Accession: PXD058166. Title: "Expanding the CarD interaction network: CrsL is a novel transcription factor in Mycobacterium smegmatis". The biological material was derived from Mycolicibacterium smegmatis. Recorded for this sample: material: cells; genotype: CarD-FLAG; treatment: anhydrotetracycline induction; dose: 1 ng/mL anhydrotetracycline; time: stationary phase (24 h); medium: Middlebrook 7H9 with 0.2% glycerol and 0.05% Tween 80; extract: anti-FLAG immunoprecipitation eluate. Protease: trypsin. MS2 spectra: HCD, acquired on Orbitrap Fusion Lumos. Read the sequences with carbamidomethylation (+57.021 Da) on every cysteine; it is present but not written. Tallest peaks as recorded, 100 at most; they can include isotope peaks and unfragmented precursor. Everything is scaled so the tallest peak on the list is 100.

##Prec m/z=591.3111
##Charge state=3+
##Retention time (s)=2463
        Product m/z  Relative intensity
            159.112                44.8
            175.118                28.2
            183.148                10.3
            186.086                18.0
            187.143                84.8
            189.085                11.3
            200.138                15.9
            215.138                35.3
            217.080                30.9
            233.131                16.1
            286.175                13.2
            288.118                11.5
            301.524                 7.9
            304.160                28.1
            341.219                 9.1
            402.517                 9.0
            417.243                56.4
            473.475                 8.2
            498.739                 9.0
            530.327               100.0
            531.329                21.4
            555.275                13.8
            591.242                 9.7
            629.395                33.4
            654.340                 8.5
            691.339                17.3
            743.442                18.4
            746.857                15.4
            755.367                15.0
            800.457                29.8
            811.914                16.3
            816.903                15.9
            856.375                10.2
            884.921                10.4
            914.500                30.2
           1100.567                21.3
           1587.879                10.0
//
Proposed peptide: TLATDAVDANGNVIIER - 0.99
Modified residues: none; Molecular formula: C74H126N22O28; Calculated monoisotopic mass: 1770.9112 Da; Matched intensity: 70%; Cleavages seen: 11 of 16; From protein: DNA-directed RNA polymerase subunit beta' (rpoC, A0QS66); Protein positions: 923-939; Taxon: Mycolicibacterium smegmatis; Neutral mass: 1770.911 Da; Stretches of unproven order: T1-L2, T4-V7, D8-A9
Fragment matches:
y1	175.118
AN internal	186.086
a2	187.143
TD-CO internal	189.085
b2	215.138
TD internal	217.080
b3	286.175
ATD internal	288.118
y2	304.160
y3	417.243
y4	530.327
y4 isotope	531.329
b6-H2O	555.275
y5	629.395
b7-H2O	654.340
y6	743.442
y7	800.457
y8	914.500
y10	1100.567